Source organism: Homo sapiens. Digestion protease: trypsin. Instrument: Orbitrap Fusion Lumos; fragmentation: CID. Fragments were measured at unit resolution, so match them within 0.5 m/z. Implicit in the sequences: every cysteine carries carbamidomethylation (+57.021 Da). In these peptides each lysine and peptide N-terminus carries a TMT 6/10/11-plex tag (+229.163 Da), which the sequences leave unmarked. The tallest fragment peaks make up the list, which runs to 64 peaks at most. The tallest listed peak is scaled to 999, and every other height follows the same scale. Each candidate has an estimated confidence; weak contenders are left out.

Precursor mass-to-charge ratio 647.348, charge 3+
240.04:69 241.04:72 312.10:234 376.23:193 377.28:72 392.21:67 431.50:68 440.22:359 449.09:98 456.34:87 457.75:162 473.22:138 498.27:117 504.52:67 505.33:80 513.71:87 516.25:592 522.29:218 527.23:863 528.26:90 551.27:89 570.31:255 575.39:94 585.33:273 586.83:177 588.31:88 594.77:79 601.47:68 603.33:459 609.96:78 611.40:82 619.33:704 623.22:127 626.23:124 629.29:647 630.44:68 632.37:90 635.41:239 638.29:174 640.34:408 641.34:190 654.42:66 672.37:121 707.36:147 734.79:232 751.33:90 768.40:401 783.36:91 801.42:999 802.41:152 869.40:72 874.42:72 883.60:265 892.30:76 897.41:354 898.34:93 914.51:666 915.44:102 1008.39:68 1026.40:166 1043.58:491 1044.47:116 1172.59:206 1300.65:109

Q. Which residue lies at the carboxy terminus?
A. R, arginine.

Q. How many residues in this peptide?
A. 14 amino acid residues.

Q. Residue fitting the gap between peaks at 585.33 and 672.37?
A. Observed difference: 87.04. Matching residue: serine (S). Residue mass: 87.03.

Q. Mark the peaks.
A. {"312.10": "y2", "440.22": "y3", "449.09": "y7^2", "456.34": "b2", "457.75": "b6^2", "522.29": "b7^2", "527.23": "y4", "528.26": "y4 M+1", "570.31": "y9^2", "585.33": "b3", "586.83": "b8^2", "623.22": "y5-NH3", "640.34": "y5", "641.34": "y5 M+1", "654.42": "b4-H2O", "672.37": "b4", "707.36": "b10^2", "751.33": "y6-NH3 or b11^2", "768.40": "y6", "783.36": "b5-H2O", "801.42": "b5", "802.41": "b5 M+1", "874.42": "b13-H2O^2", "883.60": "b13^2", "897.41": "y7", "898.34": "y7 M+1", "914.51": "b6", "915.44": "b6 M+1", "1008.39": "y8-H2O", "1026.40": "y8", "1043.58": "b7", "1044.47": "b7 M+1", "1172.59": "b8", "1300.65": "b9"}

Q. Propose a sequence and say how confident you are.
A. ILESELEEQLSQHR (confidence 99%)

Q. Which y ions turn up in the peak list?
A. y2, y3, y4, y5, y6, y7, y8 and y9.

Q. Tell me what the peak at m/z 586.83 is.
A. For m/z 586.83, the assignment is b8^2: the first 8 residues (ILESELEE), charge 2+.

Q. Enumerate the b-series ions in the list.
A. b2, b3, b4, b5, b6, b7, b8, b9, b10 and b13.

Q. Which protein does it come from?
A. Pericentrin (PCNT, O95613), residues 1438 to 1451.